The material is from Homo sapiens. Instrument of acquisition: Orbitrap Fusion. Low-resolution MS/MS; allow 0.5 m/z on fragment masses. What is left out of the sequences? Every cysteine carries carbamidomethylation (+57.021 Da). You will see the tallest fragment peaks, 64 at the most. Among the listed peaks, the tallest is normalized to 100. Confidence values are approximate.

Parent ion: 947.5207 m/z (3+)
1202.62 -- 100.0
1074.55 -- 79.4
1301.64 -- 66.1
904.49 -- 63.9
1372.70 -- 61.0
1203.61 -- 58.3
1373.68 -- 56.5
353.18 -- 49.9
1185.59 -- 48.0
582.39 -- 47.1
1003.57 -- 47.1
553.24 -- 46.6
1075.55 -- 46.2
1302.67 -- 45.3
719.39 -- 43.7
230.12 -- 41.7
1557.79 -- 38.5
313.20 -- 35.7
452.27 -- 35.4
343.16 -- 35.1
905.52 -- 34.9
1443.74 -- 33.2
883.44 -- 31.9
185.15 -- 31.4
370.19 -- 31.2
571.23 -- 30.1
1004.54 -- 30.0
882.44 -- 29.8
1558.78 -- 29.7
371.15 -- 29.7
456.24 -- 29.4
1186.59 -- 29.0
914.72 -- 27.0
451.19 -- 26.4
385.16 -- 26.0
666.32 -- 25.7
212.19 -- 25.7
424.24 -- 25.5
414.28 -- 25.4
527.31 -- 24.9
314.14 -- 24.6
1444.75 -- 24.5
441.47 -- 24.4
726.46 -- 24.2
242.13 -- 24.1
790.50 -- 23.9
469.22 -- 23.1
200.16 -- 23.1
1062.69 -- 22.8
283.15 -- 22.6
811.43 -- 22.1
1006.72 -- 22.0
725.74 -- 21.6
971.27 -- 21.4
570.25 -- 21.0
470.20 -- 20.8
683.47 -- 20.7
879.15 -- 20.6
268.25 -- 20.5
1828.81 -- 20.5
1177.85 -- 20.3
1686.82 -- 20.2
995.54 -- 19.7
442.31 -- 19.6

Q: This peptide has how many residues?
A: Length: 28 residues.

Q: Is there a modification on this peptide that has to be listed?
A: Yes. Reportable: a heavy SILAC label on K28.

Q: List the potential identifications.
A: QTASVTLQAIAAQNAAVQAVNAHSNILK(+8)
Confidence in the match: 99%

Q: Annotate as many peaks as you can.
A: 268.25 (y2) | 582.39 (y5) | 719.39 (y6) | 790.50 (y7) | 904.49 (y8) | 1003.57 (y9) | 1074.55 (y10) | 1202.62 (y11) | 1301.64 (y12) | 1372.70 (y13) | 1443.74 (y14) | 1557.79 (y15) | 879.15 (y17(2+)) | 914.72 (y18(2+)) | 971.27 (y19(2+)) | 1006.72 (y20(2+)) | 1177.85 (y23(2+)) | 230.12 (b2) | 1185.59 (y11-NH3) | 283.15 (b3-H2O) | 370.19 (b4-H2O) | 469.22 (b5-H2O) | 570.25 (b6-H2O) | 571.23 (b6-NH3) | 882.44 (b9-H2O) | 995.54 (b10-H2O) | 725.74 (b15-H2O(2+)) | 905.52 (y8 13C) | 1004.54 (y9 13C) | 1075.55 (y10 13C) | 1186.59 (y11-NH3 13C) | 1203.61 (y11 13C) | 1302.67 (y12 13C) | 1373.68 (y13 13C) | 1444.75 (y14 13C) | 1558.78 (y15 13C)

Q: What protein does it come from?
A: MICOS complex subunit MIC60 (IMMT, Q16891), residues 230 to 257.

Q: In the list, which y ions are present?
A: y2, y5, y6, y7, y8, y9, y10, y11, y12, y13, y14, y15, y17, y18, y19, y20 and y23.

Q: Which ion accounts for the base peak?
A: You are looking at y11 at m/z 1202.62, which corresponds to the last 11 residues (QAVNAHSNILK), charge 1+.